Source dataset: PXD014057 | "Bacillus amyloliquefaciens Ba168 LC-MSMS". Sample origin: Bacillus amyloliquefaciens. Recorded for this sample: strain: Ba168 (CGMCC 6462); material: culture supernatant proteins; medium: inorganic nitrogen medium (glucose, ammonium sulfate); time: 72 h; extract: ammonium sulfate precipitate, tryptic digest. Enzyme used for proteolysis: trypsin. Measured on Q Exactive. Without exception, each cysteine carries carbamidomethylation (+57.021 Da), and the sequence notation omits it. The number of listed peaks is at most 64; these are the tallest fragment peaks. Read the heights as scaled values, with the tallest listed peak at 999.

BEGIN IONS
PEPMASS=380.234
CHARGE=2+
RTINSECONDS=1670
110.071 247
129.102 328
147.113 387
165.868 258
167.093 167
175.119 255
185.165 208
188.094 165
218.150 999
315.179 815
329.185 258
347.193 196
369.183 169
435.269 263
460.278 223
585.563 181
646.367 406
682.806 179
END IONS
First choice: ISVIEAK
Match confidence: 99%
PTMs: none
Molecular formula: C34H62N8O11
Theoretical neutral mass: 758.4538 Da
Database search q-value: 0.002
Observed mass: 758.453 Da
Order not fixed by the main ion series: I1-V3
Assignments:
* 129.10 = y1-H2O
* 147.11 = y1
* 218.15 = y2
* 315.18 = y6-NH3++
* 329.19 = y3-H2O
* 347.19 = y3
* 460.28 = y4